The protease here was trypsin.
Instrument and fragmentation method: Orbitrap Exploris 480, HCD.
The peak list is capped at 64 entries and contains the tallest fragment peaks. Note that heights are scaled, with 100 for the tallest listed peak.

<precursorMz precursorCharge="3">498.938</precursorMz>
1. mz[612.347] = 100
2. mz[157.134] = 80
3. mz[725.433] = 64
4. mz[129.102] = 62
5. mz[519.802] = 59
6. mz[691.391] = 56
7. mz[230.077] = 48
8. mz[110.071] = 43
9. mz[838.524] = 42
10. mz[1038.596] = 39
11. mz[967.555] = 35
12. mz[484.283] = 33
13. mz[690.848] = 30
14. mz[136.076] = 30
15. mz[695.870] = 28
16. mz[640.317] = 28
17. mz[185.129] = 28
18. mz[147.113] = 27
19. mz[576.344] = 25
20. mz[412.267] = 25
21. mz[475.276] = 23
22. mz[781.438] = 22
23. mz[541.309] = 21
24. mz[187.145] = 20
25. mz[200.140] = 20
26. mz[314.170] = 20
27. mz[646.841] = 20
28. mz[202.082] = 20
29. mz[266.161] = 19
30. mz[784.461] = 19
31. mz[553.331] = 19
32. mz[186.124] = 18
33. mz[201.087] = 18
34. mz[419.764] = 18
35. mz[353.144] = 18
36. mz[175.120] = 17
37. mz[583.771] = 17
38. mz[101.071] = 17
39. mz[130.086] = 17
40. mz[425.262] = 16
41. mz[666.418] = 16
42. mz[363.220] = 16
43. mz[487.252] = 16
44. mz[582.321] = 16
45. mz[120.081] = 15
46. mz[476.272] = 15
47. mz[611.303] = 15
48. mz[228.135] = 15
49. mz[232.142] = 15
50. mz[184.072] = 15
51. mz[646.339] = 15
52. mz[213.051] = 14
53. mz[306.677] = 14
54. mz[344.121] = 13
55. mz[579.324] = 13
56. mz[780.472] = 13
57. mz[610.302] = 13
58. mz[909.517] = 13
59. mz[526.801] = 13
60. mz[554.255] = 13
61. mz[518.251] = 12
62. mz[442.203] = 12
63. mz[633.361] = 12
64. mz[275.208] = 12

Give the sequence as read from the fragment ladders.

The precursor ion (m/z 498.938, charge 3+) has a neutral mass of 1493.792 Da.

The y ladder begins at 19.018 (water plus a proton) and is read from the C-terminus:
y1 147.113: +128.095 = K
y2 275.208: +128.095 = K
y3 412.267: +137.059 = H
y4 541.309: +129.042 = E
y5 612.347: +71.038 = A
y6 725.433: +113.086 = L/I
y8 967.555: +242.122 = possibly E + L/I, or K + N
y9 1038.596: +71.041 = A
The last y ion falls 456.20 short of MH+, which corresponds to a gap (residues unknown)

We read the b series from the N-terminus, starting from a proton (1.007):
b2 230.077: +229.070 = possibly D + N
b3 344.121: +114.044 = N

Across the two ladders, b 344.121 to the complement of y 1038.596: 113.09 = L/I

From these steps alone: <229.070>NLA<242.122>LAEHKK. L is written for L/I.

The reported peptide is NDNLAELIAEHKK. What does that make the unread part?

Gap 229.070 -> ND (229.070)
Gap 242.122 -> EL (242.127)
Whole peptide: calculated 1493.784 Da, measured 1493.792.

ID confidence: high
Matched peaks: 110.071 = Imm-H | 129.102 = y1-H2O | 130.086 = y1-NH3 | 147.113 = y1 | 157.134 = int LA-CO | 185.129 = int LA | 200.140 = int NL-CO | 201.087 = int AE | 202.082 = a2 | 213.051 = b2-NH3 | 228.135 = int NL | 230.077 = b2 | 266.161 = int HK | 275.208 = y2 | 306.677 = y5++ | 314.170 = int LAE | 344.121 = b3 | 363.220 = y6++ | 412.267 = y3 | 419.764 = y7++ | 475.276 = y8-H2O++ | 484.283 = y8++ | 519.802 = y9++ | 541.309 = y4 | 576.344 = y10++ | 612.347 = y5 | 633.361 = y11++ | 725.433 = y6 | 967.555 = y8 | 1038.596 = y9